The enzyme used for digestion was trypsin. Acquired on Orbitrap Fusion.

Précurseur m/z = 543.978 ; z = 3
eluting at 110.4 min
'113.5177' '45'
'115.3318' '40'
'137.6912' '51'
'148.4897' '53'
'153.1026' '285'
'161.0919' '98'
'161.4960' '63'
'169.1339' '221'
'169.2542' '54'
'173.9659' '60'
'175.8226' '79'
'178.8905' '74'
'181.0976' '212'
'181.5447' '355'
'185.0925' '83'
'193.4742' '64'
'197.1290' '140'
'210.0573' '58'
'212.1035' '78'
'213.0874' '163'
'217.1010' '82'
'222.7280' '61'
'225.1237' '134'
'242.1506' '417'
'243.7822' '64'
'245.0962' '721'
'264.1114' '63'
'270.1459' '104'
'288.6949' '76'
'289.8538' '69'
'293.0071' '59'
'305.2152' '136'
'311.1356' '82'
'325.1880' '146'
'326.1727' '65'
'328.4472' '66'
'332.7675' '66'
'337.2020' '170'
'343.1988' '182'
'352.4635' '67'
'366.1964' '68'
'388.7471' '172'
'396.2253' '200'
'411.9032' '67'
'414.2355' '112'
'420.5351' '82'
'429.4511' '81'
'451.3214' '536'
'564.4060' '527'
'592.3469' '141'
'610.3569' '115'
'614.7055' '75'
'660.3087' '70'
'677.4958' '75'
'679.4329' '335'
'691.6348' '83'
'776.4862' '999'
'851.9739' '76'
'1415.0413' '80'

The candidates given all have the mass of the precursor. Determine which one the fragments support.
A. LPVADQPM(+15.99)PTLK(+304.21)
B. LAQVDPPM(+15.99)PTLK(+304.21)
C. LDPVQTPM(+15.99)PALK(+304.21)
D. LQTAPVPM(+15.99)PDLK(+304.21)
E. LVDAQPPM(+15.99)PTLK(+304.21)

Best fit: D
b and y ion matches: 2 for A, 2 for B, 3 for C, 9 for D and 2 for E.

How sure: 0.98
Annotation: 169.1339: internal PV-CO, 185.0925: internal PD-CO, 197.1290: internal PV, 213.0874: internal PD, 217.1010: internal PM(+15.99)-CO, 225.1237: b2-NH3, 242.1506: b2, 245.0962: internal PM(+15.99), 270.1459: internal TAP, 305.2152: cleaved tag, 325.1880: b3-H2O, 326.1727: b3-NH3, 343.1988: b3, 388.7471: y4++, 396.2253: b4-H2O, 414.2355: b4, 451.3214: y1, 564.4060: y2, 592.3469: b6-H2O, 610.3569: b6, 679.4329: y3, 776.4862: y4